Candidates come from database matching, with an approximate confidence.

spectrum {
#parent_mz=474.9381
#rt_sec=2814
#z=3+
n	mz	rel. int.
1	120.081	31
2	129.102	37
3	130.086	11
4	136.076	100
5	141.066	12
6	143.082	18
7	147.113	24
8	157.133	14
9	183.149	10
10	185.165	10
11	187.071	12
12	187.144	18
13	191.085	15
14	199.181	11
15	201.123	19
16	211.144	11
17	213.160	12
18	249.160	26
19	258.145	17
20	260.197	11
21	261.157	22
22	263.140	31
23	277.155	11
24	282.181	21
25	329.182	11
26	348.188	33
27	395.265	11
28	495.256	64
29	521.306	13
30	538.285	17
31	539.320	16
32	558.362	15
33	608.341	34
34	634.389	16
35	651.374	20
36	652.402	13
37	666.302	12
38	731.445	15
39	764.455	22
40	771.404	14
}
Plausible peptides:
#1 EKPLALYIFSNK	0.99
Mods: none
Error: +0.4 ppm
Bonds covered: 8 of 11
From protein: Aldehyde dehydrogenase (PSYICH_LOCUS2179, A0A9P0CL74)
Taxon: Psylliodes chrysocephalus
Peak assignments:
imm. F 120.081
y1-H2O 129.102
y1-NH3 130.086
imm. Y 136.076
y1 147.113
internal-PL-CO 183.149
internal-PL 211.144
internal-LY-CO 249.160
b2 258.145
y2 261.157
internal-LY 277.155
internal-PLA 282.181
y3 348.188
internal-PLAL 395.265
y4 495.256
b5-H2O 521.306
b5 539.320
y5 608.341
b6-H2O 634.389
b6 652.402
y6 771.404

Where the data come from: Source organism: Psylliodes chrysocephalus. Sample details: material: whole body, adult females (pool of 4). Enzyme: trypsin. Precursors were fragmented using HCD; instrument: Q Exactive.